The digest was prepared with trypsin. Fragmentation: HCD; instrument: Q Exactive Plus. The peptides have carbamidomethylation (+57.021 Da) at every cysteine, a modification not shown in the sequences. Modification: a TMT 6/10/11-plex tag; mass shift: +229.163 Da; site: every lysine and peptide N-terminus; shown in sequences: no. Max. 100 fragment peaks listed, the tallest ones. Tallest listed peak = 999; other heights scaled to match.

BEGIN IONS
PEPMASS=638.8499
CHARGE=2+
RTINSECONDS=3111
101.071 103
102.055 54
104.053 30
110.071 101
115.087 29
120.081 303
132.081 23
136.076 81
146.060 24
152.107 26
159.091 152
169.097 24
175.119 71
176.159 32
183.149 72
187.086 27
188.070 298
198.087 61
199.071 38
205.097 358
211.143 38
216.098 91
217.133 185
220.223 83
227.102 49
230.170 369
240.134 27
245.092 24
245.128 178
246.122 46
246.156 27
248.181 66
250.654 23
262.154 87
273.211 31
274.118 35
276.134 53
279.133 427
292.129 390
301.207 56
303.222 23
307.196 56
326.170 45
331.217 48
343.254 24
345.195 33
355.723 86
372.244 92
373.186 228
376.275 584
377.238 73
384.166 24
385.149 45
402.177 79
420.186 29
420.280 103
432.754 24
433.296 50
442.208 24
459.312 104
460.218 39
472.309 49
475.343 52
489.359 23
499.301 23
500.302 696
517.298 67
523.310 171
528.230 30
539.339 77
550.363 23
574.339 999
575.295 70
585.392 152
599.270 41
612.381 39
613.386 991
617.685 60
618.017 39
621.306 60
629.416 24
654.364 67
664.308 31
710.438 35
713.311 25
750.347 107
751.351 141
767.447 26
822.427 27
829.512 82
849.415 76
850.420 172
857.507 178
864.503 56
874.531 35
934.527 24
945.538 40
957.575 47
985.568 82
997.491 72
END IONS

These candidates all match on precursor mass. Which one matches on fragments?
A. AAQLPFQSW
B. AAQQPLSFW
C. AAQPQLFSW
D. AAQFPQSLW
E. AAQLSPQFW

The answer is A, AAQLPFQSW. b and y ion matches: 11 for A, 4 for B, 6 for C, 4 for D and 6 for E.

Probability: 0.99
Peaks accounted for: y1 (205.097), y2 (292.129), y3 (420.186), y5 (664.308), b1 (301.207), b2 (372.244), b3 (500.302), b4 (613.386), b5 (710.438), b6 (857.507), b7 (985.568), y1-H2O (187.086), y2-H2O (274.118), y3-H2O (402.177), a1 (273.211), a3 (472.309), a4 (585.392), a6 (829.512), a7 (957.575), internal PFQ (373.186), internal PFQS (460.218), imm Q (101.071), imm F (120.081), imm W (159.091), tag ion (230.170)